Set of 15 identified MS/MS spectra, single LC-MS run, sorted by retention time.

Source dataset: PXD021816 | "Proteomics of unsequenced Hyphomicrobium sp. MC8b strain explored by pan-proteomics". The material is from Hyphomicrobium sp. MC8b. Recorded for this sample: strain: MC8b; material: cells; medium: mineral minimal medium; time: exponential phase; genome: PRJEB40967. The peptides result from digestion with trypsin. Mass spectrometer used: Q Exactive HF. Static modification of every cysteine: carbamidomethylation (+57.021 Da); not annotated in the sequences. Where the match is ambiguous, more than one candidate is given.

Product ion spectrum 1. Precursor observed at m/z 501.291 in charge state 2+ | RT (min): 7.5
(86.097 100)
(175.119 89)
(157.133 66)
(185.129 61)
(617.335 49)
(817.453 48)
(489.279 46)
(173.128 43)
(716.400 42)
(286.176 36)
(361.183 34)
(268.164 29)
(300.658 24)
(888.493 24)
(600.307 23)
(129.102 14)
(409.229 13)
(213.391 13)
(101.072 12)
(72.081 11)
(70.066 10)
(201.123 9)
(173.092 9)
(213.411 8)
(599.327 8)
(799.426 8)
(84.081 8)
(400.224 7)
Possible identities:
1. LATVQKADR | confident, 99%
Fragment assignments:
immonium L/I: 86.097
y1: 175.119
a2: 157.133
b2: 185.129
y5: 617.335
y7: 817.453
y4: 489.279
TV-CO internal: 173.128
y6: 716.400
b3: 286.176
y3: 361.183
b3-H2O: 268.164
y5-NH3^2+: 300.658
y8: 888.493
y5-NH3: 600.307
y7^2+: 409.229
immonium Q: 101.072
immonium V: 72.081
TV internal: 201.123
AT internal: 173.092
y5-H2O: 599.327
immonium K-NH3: 84.081
y7-H2O^2+: 400.224

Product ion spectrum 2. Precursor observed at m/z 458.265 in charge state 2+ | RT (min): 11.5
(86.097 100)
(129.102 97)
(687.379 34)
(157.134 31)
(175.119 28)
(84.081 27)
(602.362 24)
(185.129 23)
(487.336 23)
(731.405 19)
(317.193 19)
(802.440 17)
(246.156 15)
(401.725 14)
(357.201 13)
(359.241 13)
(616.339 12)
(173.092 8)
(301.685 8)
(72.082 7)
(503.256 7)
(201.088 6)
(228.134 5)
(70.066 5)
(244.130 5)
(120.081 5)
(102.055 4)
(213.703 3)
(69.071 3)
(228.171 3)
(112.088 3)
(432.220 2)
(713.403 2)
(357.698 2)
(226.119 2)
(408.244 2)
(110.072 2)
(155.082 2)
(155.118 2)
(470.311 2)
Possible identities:
1. IAEDKIAR | confident, 99%
Fragment assignments:
immonium L/I: 86.097
a2: 157.134
y1: 175.119
immonium K-NH3: 84.081
y5: 602.362
b2: 185.129
y4: 487.336
y6: 731.405
y7: 802.440
y2: 246.156
y7^2+: 401.725
y6-H2O^2+: 357.201
y3: 359.241
AE-CO internal: 173.092
y5^2+: 301.685
AE internal: 201.088
DK internal: 244.130
immonium E: 102.055
immonium R-NH3: 112.088
y4-NH3: 470.311

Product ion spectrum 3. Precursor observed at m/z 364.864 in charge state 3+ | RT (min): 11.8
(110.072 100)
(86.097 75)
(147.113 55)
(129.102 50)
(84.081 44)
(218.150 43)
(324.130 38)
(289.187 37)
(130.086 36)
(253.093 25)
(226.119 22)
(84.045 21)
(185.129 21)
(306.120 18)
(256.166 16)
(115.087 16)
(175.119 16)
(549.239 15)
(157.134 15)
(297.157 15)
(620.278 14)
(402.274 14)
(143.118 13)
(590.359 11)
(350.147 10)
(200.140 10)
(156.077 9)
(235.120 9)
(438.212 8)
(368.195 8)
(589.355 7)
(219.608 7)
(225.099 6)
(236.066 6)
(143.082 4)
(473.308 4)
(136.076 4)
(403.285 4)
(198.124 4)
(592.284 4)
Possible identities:
1. ADHPQAALAAK | confident, 99%
Fragment assignments:
immonium H: 110.072
immonium L/I: 86.097
y1: 147.113
y1-H2O: 129.102
immonium K-NH3: 84.081
y2: 218.150
b3: 324.130
y3: 289.187
y1-NH3: 130.086
DH internal: 253.093
PQ internal: 226.119
immonium Q-NH3: 84.045
AL internal: 185.129
b3-H2O: 306.120
AAL internal: 256.166
AA-CO internal: 115.087
b5: 549.239
AL-CO internal: 157.134
PQA internal: 297.157
b6: 620.278
y4: 402.274
DHP internal: 350.147
y2-H2O: 200.140
HP internal: 235.120
PQAA internal: 368.195
DH-CO internal: 225.099
AA internal: 143.082
y5: 473.308
PQ-CO internal: 198.124
a6: 592.284

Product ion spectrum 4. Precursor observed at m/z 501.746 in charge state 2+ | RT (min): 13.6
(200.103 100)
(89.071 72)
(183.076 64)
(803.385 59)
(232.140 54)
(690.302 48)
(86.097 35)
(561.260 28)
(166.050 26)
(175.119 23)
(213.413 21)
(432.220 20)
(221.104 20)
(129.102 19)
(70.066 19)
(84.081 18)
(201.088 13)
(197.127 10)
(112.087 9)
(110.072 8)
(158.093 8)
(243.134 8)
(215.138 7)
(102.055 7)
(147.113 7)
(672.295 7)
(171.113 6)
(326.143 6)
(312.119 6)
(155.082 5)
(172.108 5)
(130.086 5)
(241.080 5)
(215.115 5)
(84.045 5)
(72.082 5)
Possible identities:
1. AQIEEAEGR | confident, 99%
Fragment assignments:
b2: 200.103
b2-NH3: 183.076
y7: 803.385
y2: 232.140
y6: 690.302
immonium L/I: 86.097
y5: 561.260
y1: 175.119
y4: 432.220
EA internal: 201.088
immonium R-NH3: 112.087
y1-NH3: 158.093
IE internal: 243.134
IE-CO internal: 215.138
immonium E: 102.055
y6-H2O: 672.295
a2: 172.108
y2-NH3: 215.115
immonium E-H2O: 84.045

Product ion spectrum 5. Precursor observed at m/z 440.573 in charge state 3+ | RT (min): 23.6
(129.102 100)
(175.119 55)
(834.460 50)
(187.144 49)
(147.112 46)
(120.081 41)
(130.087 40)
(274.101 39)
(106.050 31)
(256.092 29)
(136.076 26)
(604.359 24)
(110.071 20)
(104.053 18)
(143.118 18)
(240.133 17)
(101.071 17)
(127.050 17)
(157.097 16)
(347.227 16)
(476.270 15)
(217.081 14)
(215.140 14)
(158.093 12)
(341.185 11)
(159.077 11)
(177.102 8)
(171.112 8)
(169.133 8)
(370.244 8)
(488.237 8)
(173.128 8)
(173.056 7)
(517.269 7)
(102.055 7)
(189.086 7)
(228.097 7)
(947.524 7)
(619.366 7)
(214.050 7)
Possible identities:
1. VGDTLTEKESLK | confident, 99%
Fragment assignments:
a2: 129.102
y7: 834.460
y1: 147.112
y1-NH3: 130.087
GDT internal: 274.101
GDT-H2O internal: 256.092
y5: 604.359
b2: 157.097
y3: 347.227
y4: 476.270
TEKE internal: 488.237
immonium E: 102.055

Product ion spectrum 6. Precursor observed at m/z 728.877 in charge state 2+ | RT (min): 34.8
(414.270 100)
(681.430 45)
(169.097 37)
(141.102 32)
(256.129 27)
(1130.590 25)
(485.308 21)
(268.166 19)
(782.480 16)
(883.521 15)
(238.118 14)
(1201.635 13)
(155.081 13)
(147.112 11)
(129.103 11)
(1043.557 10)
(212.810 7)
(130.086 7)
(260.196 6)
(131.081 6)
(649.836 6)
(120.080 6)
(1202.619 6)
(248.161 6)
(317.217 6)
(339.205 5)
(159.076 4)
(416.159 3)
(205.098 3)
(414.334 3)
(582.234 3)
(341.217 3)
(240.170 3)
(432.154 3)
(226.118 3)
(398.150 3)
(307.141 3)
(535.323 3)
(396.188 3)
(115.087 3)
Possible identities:
1. GTPASCTTPVAPGIK | confident, 99%
Fragment assignments:
y4: 414.270
y7: 681.430
PA internal: 169.097
PA-CO internal: 141.102
b3: 256.129
y11: 1130.590
y5: 485.308
PVA internal: 268.166
y8: 782.480
y9: 883.521
b3-H2O: 238.118
y12: 1201.635
PG internal: 155.081
y1: 147.112
y1-H2O: 129.103
y10: 1043.557
y1-NH3: 130.086
y2: 260.196
a2: 131.081
y13^2+: 649.836
y3: 317.217
b2: 159.076
PASC internal: 416.159
y7^2+: 341.217
APG internal: 226.118
PVAPGI internal: 535.323
b5-H2O: 396.188

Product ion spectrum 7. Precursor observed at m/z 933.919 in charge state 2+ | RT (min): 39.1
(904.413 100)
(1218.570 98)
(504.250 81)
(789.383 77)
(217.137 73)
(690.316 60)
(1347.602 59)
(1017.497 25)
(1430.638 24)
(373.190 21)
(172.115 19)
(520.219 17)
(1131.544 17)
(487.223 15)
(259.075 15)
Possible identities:
1. MIQM(ox)ESNLDVADNSGAR | confident, 98%
Fragment assignments:
y9: 904.413
y12: 1218.570
y5: 504.250
y8: 789.383
a2: 217.137
y7: 690.316
y13: 1347.602
y10: 1017.497
b3: 373.190
b4: 520.219
y11: 1131.544
y5-NH3: 487.223

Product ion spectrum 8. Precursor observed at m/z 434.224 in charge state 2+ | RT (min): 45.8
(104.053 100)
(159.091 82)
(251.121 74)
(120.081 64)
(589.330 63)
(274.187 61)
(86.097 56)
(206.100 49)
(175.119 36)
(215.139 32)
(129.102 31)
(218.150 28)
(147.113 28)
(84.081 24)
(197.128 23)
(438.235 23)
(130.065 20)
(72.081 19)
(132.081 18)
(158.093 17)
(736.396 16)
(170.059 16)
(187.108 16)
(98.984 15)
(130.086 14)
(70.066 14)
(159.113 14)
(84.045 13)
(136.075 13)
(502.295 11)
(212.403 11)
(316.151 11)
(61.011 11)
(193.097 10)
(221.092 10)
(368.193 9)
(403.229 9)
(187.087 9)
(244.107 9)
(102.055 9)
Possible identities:
1. MFSVEVR | confident, 99%
Fragment assignments:
immonium M: 104.053
a2: 251.121
immonium F: 120.081
y5: 589.330
y2: 274.187
y1: 175.119
immonium V: 72.081
y1-NH3: 158.093
y6: 736.396
SV internal: 187.108
SV-CO internal: 159.113
immonium E-H2O: 84.045
y4: 502.295
SVE internal: 316.151
y3: 403.229
immonium E: 102.055

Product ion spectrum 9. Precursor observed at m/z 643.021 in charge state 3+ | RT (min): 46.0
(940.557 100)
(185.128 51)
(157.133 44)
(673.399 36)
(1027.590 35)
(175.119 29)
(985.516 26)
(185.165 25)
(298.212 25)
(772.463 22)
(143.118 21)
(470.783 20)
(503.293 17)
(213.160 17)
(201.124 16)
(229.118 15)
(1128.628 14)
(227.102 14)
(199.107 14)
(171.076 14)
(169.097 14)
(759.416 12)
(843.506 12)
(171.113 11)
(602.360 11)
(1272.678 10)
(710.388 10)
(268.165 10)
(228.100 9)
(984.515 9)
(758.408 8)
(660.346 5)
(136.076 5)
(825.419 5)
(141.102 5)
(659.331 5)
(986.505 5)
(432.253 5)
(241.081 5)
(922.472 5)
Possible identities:
1. ALIVEEGSTSPAIGVAEKR | confident, 99%
Fragment assignments:
y9: 940.557
b2: 185.128
a2: 157.133
y10: 1027.590
y1: 175.119
IV-CO internal: 185.165
b3: 298.212
y7: 772.463
IG-CO internal: 143.118
y9^2+: 470.783
y4: 503.293
IV internal: 213.160
VE-CO internal: 201.124
VE internal: 229.118
y11: 1128.628
PA internal: 169.097
y8: 843.506
IG internal: 171.113
y5: 602.360
y13: 1272.678
PA-CO internal: 141.102
y3: 432.253

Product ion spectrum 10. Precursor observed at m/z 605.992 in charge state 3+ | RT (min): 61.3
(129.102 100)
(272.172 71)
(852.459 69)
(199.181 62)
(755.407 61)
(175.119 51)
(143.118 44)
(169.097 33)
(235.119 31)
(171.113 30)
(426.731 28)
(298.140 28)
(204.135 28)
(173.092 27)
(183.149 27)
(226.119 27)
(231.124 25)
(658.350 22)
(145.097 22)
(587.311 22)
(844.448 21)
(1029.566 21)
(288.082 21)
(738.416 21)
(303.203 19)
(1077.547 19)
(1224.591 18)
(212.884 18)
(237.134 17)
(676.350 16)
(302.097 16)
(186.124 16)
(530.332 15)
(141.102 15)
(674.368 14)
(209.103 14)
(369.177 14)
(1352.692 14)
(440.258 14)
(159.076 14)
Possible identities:
1. GLSPAELAPQPPSVAEPR | probable, 90%
Fragment assignments:
y2: 272.172
y8: 852.459
y7: 755.407
y1: 175.119
a2: 143.118
b2: 171.113
y8^2+: 426.731
PAE internal: 298.140
y6: 658.350

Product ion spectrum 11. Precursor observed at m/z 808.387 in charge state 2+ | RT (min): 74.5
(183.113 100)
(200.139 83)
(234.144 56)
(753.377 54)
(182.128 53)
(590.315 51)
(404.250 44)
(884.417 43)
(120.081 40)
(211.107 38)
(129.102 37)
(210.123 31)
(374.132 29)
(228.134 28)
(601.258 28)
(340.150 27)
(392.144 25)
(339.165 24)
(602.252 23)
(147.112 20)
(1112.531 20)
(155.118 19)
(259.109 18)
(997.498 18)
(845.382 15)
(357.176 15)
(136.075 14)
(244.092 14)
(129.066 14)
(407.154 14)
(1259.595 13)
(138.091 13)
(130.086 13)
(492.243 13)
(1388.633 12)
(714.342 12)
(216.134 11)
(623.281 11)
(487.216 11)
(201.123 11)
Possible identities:
1. QVEFDIMYGEGISK | confident, 99%
Fragment assignments:
IS-H2O internal: 183.113
a2: 200.139
y2: 234.144
y7: 753.377
y6: 590.315
y4: 404.250
y8: 884.417
immonium F: 120.081
b2-NH3: 211.107
y1-H2O: 129.102
b2-H2O: 210.123
EFD-H2O internal: 374.132
b2: 228.134
b5-H2O: 601.258
b3-NH3: 340.150
EFD internal: 392.144
b3-H2O: 339.165
y1: 147.112
y10: 1112.531
y9: 997.498
b7-H2O: 845.382
b3: 357.176
immonium Y: 136.075
GEG internal: 244.092
YGEG internal: 407.154
y11: 1259.595
y1-NH3: 130.086
y12: 1388.633
b6-H2O: 714.342
y2-H2O: 216.134
b4-NH3: 487.216
IS internal: 201.123

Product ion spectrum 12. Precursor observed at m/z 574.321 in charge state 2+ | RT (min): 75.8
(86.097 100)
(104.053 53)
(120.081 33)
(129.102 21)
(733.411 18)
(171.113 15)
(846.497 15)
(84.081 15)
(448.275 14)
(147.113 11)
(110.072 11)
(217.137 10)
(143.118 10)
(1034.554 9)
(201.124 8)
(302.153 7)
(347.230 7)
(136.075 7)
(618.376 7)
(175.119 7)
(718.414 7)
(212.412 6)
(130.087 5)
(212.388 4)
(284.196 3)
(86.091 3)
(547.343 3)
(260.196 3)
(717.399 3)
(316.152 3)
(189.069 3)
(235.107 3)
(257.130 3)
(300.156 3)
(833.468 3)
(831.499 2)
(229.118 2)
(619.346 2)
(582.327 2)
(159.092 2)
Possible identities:
1. LGMLDAVTSLK | confident, 99%
Fragment assignments:
immonium L/I: 86.097
immonium M: 104.053
y1-H2O: 129.102
y7: 733.411
b2: 171.113
y8: 846.497
immonium K-NH3: 84.081
y4: 448.275
y1: 147.113
a2: 143.118
y10: 1034.554
VT internal: 201.124
b3: 302.153
y3: 347.230
y6: 618.376
y1-NH3: 130.087
y5: 547.343
y2: 260.196
GM internal: 189.069
LDA internal: 300.156
LD internal: 229.118

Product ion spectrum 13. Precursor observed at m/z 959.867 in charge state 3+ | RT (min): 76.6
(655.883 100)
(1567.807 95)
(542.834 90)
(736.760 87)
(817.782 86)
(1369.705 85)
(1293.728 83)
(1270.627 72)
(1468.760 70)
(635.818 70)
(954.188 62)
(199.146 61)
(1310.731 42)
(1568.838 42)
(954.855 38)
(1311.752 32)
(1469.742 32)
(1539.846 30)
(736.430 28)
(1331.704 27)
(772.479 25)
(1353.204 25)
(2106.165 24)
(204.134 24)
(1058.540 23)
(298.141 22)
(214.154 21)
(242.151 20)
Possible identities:
1. VVLDEDSNRIEVVVPEAQLSLAIGRR | probable, 90%
Fragment assignments:
y12^2+: 655.883
b14: 1567.807
y10^2+: 542.834
b12: 1369.705
y12-NH3: 1293.728
b11: 1270.627
b13: 1468.760
b11^2+: 635.818
parent-NH3^3+: 954.188
b2: 199.146
y12: 1310.731
a14: 1539.846
y24-NH3^2+: 1331.704
y7: 772.479
PEA internal: 298.141
QL-CO internal: 214.154
QL internal: 242.151

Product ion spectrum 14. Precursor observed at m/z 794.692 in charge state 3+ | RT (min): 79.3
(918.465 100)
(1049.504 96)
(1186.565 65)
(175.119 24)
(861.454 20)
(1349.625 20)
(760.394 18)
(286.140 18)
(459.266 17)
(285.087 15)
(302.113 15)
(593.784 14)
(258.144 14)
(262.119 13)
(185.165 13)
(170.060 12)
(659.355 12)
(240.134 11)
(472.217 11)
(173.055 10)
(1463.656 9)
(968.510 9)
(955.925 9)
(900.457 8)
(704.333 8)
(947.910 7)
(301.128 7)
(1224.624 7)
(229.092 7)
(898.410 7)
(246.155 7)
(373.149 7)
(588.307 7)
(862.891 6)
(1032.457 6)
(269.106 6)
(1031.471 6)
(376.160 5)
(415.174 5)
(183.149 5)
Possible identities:
1. DGLWDAFNNYHMGTTAENVAR | confident, 99%
Fragment assignments:
y9: 918.465
y10: 1049.504
y11: 1186.565
y1: 175.119
y12: 1349.625
y7: 760.394
b3: 286.140
y4: 459.266
WD internal: 302.113
y11^2+: 593.784
a3: 258.144
FN internal: 262.119
y6: 659.355
b4: 472.217
b2: 173.055
y13: 1463.656
y17^2+: 955.925
y9-H2O: 900.457
YH internal: 301.128
NN internal: 229.092
y16^2+: 898.410
y2: 246.155
WDA internal: 373.149
y5: 588.307
y15^2+: 862.891
HM internal: 269.106
FNN internal: 376.160
NYH internal: 415.174

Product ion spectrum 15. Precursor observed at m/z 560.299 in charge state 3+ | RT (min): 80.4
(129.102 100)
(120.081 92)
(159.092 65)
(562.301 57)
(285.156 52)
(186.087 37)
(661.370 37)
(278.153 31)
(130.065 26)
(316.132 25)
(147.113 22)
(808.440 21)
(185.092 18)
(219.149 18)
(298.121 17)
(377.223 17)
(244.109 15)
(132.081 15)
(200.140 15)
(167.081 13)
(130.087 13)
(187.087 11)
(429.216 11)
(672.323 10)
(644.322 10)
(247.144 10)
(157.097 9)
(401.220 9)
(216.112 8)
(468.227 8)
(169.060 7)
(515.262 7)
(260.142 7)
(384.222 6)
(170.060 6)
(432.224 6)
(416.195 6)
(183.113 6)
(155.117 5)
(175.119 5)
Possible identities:
1. AKPSMLGWFVGQVMK | confident, 99%
Fragment assignments:
y1-H2O: 129.102
immonium F: 120.081
immonium W: 159.092
y5: 562.301
VGQ internal: 285.156
GQ internal: 186.087
y6: 661.370
y2: 278.153
PSM internal: 316.132
y1: 147.113
y7: 808.440
PS internal: 185.092
FV-CO internal: 219.149
PSM-H2O internal: 298.121
y3: 377.223
GW internal: 244.109
b2: 200.140
PS-H2O internal: 167.081
y1-NH3: 130.087
PSML internal: 429.216
FV internal: 247.144
VG internal: 157.097
GW-CO internal: 216.112
b5: 515.262
y2-H2O: 260.142
b4: 384.222
FVGQ internal: 432.224
GQVM internal: 416.195
b2-NH3: 183.113